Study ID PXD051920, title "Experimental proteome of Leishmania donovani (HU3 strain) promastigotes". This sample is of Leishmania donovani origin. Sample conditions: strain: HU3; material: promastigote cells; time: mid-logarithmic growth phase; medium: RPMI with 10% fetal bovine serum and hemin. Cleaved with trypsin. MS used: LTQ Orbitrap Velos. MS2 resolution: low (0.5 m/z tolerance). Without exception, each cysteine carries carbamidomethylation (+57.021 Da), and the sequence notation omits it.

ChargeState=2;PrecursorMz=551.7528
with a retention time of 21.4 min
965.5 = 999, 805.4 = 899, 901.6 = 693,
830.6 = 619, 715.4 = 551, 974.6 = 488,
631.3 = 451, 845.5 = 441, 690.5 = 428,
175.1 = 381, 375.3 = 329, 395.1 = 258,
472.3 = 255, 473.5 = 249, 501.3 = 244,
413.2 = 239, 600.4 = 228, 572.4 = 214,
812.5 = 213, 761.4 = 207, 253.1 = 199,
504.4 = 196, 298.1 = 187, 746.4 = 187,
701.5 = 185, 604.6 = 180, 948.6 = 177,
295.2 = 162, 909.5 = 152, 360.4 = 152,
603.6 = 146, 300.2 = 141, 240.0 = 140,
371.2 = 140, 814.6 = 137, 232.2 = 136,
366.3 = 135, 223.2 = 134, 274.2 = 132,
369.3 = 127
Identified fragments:
y1: 175.1
y2: 274.2
y3: 375.3
y4: 504.4
y5: 603.6
y6: 690.5
y7: 805.4
y8: 965.5
b2: 298.1
b3: 413.2
b5 2+: 300.2
b3-H2O: 395.1
Sequences that fit:
1) HCDSVETVR (99%)
PTMs: only the fixed ones; Molecular formula: C43H71N15O17S; Error: +3.4 ppm; Matched intensity: 38%; Bonds covered: 8 of 8; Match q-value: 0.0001